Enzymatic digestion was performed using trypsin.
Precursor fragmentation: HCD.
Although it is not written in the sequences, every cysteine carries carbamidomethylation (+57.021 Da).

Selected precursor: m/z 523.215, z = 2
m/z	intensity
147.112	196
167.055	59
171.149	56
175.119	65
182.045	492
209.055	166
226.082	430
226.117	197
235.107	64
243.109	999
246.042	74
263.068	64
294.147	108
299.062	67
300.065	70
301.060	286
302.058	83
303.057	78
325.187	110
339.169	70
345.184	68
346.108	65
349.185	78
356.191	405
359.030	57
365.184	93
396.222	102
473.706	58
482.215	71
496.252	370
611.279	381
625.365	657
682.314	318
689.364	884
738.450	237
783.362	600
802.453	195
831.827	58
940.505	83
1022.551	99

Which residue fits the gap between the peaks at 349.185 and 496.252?
The difference is 147.067, which corresponds to phenylalanine (F), residue mass 147.068.

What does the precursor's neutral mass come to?
Multiplying (m/z − 1.00728) by 2 gives a neutral mass of 1044.415 Da.

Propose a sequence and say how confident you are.
DM(ox)TADFSSR
Probability correct: 99%

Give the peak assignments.
175.12 y1
263.07 b2
346.11 b3-H2O
349.19 y3
496.25 y4
611.28 y5
682.31 y6
783.36 y7

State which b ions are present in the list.
b2.